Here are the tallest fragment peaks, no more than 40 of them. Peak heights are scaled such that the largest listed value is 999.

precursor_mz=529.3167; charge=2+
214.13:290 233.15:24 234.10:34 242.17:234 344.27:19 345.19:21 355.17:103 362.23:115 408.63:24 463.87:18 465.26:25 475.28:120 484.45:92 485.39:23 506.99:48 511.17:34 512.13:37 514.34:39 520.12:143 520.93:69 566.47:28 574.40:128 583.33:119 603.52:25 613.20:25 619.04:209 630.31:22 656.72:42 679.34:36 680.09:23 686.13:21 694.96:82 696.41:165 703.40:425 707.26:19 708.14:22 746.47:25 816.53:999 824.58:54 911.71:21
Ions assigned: y7 at 816.53, y6 at 703.40, a2 at 214.13, b2 at 242.17, b6 at 696.41, p-H2O 2+ at 520.12, y5 at 574.40, y4 at 475.28, b5 at 583.33, y3 at 362.23, b3 at 355.17, b4 at 484.45, b7 at 824.58, y2 at 234.10, y8 2+ at 465.26, b4 isotope at 485.39, y3-NH3 at 345.19, y3-H2O at 344.27
Suggested sequence: (cam)-ALIEVLQSK
Probability: 0.80

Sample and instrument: In terms of species, the sample is from Staphylococcus aureus subsp. aureus str. Newman. The digest was prepared with trypsin. Fragmentation type: CID. Low-resolution MS/MS; allow 0.5 m/z on fragment masses.